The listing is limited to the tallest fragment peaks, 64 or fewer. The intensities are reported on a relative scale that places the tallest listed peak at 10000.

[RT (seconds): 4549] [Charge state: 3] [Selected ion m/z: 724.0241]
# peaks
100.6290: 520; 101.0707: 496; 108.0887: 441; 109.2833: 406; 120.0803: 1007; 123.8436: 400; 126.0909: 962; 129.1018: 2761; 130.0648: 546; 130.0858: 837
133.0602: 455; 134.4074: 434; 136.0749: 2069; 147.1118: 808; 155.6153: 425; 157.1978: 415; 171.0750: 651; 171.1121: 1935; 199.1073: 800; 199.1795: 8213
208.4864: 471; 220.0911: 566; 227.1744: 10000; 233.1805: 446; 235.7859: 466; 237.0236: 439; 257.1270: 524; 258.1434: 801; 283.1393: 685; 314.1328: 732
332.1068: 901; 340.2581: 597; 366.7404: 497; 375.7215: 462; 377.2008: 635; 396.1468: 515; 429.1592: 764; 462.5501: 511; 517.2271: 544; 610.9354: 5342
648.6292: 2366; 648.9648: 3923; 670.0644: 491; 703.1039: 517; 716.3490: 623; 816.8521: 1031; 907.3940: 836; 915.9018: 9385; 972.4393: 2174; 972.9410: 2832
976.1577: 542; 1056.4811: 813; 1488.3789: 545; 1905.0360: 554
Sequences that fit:
1. LLLPTDDAQFDASKYDTEK: highly likely, 90%
Modified residues: none
Monoisotopic mass: 2169.0477 Da
Precursor error: +1.3 ppm
Explained intensity: 80%
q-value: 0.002
From protein: Probable histone-binding protein lin-53 (bma-lin-53, A0A0K0IYK4)
Protein positions: 78-96
Taxon: Brugia malayi
Neutral mass: 2169.050 Da
Fragment assignments: 227.1744 = b_2, 915.9018 = y_16^2, 199.1795 = a_2, 610.9354 = y_16^3, 648.9648 = y_17^3 iso1, 972.9410 = y_17^2 iso1, 129.1018 = y_1-18, 648.6292 = y_17^3, 972.4393 = y_17^2, 136.0749 = imm Y, 171.1121 = PT-28 internal, 816.8521 = y_14^2, 120.0803 = imm F, 332.1068 = TDD internal, 130.0858 = y_1-17, 907.3940 = y_16-17^2, 1056.4811 = y_9, 147.1118 = y_1, 258.1434 = y_2-18, 199.1073 = PT internal, 429.1592 = PTDD internal, 314.1328 = PTD internal, 377.2008 = y_3, 340.2581 = b_3, 101.0707 = imm Q

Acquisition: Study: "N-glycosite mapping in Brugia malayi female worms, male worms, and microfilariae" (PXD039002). This sample is of Brugia malayi origin. Sample conditions: material: whole worms; time: adult female; treatment: PNGase F deglycosylation in 18O water; extract: total tryptic peptides (no enrichment). Proteins were proteolysed with trypsin. Instrument = Q Exactive; fragmentation = HCD.